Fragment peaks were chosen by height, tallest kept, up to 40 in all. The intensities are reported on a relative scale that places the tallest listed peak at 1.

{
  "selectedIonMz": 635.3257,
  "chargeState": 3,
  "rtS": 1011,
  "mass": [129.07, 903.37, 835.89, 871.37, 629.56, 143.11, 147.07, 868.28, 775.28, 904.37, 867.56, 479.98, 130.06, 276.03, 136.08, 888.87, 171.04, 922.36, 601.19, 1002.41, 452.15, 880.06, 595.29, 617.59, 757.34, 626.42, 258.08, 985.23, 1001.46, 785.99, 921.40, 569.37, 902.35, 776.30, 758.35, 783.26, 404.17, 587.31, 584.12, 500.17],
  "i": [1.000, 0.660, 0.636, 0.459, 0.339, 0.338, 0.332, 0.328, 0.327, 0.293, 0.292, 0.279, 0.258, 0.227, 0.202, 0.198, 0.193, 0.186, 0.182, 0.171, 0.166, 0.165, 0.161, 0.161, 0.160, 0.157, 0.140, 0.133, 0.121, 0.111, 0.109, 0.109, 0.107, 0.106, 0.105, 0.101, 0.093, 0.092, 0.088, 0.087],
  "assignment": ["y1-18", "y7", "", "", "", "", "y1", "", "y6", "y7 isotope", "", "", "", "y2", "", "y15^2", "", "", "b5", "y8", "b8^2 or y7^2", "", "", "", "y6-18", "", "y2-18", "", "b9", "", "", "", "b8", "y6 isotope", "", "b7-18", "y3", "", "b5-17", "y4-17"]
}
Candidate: KNNEDLSTVKEELQEK
Probability correct: 99%
PTMs: none; Formula: C79H134N22O32; Share of listed intensity explained: 49%; Bond coverage: 8 of 15

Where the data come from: The sample was prepared from Xenopus laevis. Sample details: material: egg extract; extract: biotinylated H3.3 N-terminal tail peptide pull-down, streptavidin beads. Digestion: trypsin. Acquisition: HCD on Orbitrap Fusion. The fragment scans are low resolution (about ±0.5 m/z).